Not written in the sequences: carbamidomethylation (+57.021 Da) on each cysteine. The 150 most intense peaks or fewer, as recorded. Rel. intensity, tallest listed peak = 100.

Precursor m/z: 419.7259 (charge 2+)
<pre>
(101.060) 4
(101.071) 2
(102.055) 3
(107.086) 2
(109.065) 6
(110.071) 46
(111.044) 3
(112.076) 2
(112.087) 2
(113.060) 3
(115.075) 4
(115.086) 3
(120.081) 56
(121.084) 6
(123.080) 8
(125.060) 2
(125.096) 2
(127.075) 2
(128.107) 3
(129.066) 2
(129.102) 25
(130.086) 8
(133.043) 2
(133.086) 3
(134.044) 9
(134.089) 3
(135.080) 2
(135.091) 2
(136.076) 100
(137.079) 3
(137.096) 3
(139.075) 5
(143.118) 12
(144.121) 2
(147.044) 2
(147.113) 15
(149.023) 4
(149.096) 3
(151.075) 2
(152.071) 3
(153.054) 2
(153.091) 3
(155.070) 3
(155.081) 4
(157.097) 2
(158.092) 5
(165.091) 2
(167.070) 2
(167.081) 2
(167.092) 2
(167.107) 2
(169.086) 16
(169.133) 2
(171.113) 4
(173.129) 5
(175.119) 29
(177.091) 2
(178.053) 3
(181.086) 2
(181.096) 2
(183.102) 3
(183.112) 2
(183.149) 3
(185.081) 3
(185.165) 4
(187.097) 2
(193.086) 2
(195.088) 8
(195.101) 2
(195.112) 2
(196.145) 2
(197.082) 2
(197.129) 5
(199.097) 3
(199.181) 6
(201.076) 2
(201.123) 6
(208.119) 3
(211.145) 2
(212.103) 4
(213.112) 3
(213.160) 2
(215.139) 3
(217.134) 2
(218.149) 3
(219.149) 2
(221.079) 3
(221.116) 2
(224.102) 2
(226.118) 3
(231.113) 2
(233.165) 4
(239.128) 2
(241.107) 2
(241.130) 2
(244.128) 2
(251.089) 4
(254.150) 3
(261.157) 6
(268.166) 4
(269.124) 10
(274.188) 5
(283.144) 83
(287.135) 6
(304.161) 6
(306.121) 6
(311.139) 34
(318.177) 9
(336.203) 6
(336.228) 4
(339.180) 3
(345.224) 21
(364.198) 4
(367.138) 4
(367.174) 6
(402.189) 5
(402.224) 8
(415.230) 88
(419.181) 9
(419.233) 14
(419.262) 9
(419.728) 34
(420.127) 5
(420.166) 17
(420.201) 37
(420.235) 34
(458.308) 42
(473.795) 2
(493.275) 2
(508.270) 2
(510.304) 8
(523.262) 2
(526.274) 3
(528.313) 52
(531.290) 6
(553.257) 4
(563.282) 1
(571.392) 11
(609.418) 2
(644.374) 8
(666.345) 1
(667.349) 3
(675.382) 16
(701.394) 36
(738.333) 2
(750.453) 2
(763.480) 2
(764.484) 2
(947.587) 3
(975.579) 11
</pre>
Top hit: YFLPGNK
Posterior probability: 99%
Precursor mass error: -1.5 ppm; Share of listed intensity explained: 44%; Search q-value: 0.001; Measured neutral mass: 837.437 Da; Stretches of unproven order: none
Peak assignments:
120.081 → imm. F
121.084 → imm. F M+1
129.102 → y(1)-H2O
130.086 → y(1)-NH3
136.076 → imm. Y
137.079 → imm. Y M+1
147.113 → y(1)
155.081 → int PG
183.149 → int LP-CO
208.119 → y(4)^2
211.145 → int LP
244.128 → y(2)-NH3
261.157 → y(2)
268.166 → int LPG
269.124 → int PGN
283.144 → a(2)
311.139 → b(2)
318.177 → y(3)
415.230 → y(4)
419.728 → prec^2
528.313 → y(5)
675.382 → y(6)

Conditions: Organism(s): Nicotiana benthamiana. Sample details: material: leaf nuclear fractions and isolated Cajal bodies; extract: fluorescence-activated sorted nuclei and particles, crosslink reversed; method: label-free, Orbitrap Exploris 480, top20 HCD; pooled peak list. Proteins were proteolysed with trypsin. The peak lists were processed by MaxQuant, which moves fragments of known charge to their 1+ m/z.